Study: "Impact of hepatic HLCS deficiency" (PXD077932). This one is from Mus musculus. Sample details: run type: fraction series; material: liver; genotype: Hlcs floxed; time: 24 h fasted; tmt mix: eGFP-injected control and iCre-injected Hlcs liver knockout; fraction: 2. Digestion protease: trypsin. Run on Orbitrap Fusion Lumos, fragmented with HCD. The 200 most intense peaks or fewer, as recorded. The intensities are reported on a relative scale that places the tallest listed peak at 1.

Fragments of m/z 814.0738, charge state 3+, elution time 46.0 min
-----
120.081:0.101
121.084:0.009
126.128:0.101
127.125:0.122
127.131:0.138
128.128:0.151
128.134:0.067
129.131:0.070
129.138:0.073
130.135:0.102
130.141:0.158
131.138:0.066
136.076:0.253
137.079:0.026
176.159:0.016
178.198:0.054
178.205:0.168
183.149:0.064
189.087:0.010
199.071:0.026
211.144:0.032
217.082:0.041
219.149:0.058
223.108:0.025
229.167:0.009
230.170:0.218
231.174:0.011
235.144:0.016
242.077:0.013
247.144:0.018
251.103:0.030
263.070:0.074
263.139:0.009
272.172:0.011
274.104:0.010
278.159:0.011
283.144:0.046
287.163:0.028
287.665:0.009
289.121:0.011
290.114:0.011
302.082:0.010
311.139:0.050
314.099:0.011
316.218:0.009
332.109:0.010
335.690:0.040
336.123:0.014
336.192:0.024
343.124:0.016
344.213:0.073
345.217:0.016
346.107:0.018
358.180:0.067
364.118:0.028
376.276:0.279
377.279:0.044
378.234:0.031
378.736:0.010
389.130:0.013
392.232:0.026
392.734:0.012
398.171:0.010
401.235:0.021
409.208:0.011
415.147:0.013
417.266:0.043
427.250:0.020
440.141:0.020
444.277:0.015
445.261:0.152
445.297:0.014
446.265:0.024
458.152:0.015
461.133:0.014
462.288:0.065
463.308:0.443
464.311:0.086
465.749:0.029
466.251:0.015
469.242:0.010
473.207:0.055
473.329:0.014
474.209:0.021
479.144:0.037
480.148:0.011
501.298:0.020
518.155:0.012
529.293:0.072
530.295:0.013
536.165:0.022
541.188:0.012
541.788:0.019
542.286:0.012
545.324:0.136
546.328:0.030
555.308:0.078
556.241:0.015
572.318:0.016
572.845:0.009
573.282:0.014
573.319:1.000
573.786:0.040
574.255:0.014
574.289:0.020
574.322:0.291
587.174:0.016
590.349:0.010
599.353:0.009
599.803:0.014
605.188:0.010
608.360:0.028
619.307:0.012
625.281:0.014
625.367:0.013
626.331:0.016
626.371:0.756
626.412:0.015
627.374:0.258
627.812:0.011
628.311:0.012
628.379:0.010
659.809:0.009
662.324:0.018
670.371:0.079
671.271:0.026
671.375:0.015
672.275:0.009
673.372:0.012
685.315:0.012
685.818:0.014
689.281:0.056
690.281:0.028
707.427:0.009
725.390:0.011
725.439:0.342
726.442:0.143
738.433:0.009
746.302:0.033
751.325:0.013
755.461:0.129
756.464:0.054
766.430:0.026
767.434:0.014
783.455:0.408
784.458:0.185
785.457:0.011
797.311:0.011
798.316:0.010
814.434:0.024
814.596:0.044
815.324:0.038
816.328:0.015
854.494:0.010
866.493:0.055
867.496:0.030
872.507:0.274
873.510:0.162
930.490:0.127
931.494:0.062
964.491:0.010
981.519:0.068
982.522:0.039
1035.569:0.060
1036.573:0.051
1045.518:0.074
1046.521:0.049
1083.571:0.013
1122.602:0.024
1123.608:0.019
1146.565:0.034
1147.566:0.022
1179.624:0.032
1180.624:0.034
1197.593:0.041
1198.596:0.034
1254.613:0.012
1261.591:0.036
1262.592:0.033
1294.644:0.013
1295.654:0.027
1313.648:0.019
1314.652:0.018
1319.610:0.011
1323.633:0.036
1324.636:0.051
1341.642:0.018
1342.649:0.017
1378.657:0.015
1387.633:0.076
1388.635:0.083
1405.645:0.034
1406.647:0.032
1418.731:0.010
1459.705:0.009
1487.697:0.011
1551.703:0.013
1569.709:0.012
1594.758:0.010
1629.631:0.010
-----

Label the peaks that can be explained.
376.276 [y1], 463.308 [y2], 626.371 [y3], 725.439 [y4], 872.507 [y5], 1035.569 [y6], 1122.602 [y7], 1179.624 [y8], 1294.644 [y9], 344.213 [b1], 445.261 [b2], 573.319 [b3], 670.371 [b4], 783.455 [b5], 930.490 [b6], 1045.518 [b7], 1146.565 [b8], 1261.591 [b9], 1405.645 [b11], 445.297 [y2-H2O], 608.360 [y3-H2O], 707.427 [y4-H2O], 854.494 [y5-H2O], 427.250 [b2-H2O], 555.308 [b3-H2O], 766.430 [b5-NH3], 866.493 [b6-CH4SO], 981.519 [b7-CH4SO], 1197.593 [b9-CH4SO], 1254.613 [b10-CH4SO], 1341.642 [b11-CH4SO], 1387.633 [b11-H2O], 316.218 [a1], 417.266 [a2], 545.324 [a3], 755.461 [a5], 183.149 [internal PI-CO], 189.087 [internal DT-CO], 199.071 [internal DT-H2O], 211.144 [internal PI], 217.082 [internal DT], 219.149 [internal FV-CO], 223.108 [internal SY-CO], 235.144 [internal VY-CO], 247.144 [internal FV], 251.103 [internal SY], 263.070 [internal M(ox)D], 263.139 [internal VY], 274.104 [internal TDG], 283.144 [internal YF-CO], 311.139 [internal YF], 314.099 [internal DTD-H2O], 332.109 [internal DTD], 346.107 [internal M(ox)DT-H2O], 358.180 [internal PIM(ox)], 364.118 [internal M(ox)DT], 389.130 [internal DTDG], 398.171 [internal SYF], 473.207 [internal PIM(ox)D], 479.144 [internal M(ox)DTD], 574.255 [internal PIM(ox)DT], 689.281 [internal PIM(ox)DTD], 120.081 [imm. F], 136.076 [imm. Y], 230.170 [cleaved tag], 126.128 [tag reporter], 127.125 [tag reporter], 127.131 [tag reporter], 128.128 [tag reporter], 128.134 [tag reporter], 129.131 [tag reporter], 129.138 [tag reporter], 130.135 [tag reporter], 130.141 [tag reporter], 131.138 [tag reporter], 121.084 [imm. F 13C], 137.079 [imm. Y 13C], 231.174 [cleaved tag 13C], 345.217 [b1 13C], 377.279 [y1 13C], 446.265 [b2 13C], 464.311 [y2 13C], 474.209 [internal PIM(ox)D 13C], 480.148 [internal M(ox)DTD 13C], 546.328 [a3 13C], 627.374 [y3 13C], 628.379 [y3 13C2], 671.375 [b4 13C], 690.281 [internal PIM(ox)DTD 13C], 726.442 [y4 13C], 756.464 [a5 13C], 767.434 [b5-NH3 13C], 784.458 [b5 13C], 785.457 [b5 13C2], 867.496 [b6-CH4SO 13C], 873.510 [y5 13C], 931.494 [b6 13C], 982.522 [b7-CH4SO 13C], 1036.573 [y6 13C], 1046.521 [b7 13C], 1123.608 [y7 13C], 1147.566 [b8 13C], 1180.624 [y8 13C], 1198.596 [b9-CH4SO 13C], 1262.592 [b9 13C], 1342.649 [b11-CH4SO 13C], 1388.635 [b11-H2O 13C], 1406.647 [b11 13C]

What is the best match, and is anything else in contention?
(tmt)-NTQPIM(ox)DTDGSYFVYSK(tmt), 99%

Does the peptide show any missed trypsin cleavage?
Zero.

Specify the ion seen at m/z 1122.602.
The identity of the m/z 1122.602 peak is y7: the last 7 residues (SYFVYSK), charge 1+.

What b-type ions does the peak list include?
b1, b2, b3, b4, b5, b6, b7, b8, b9 and b11.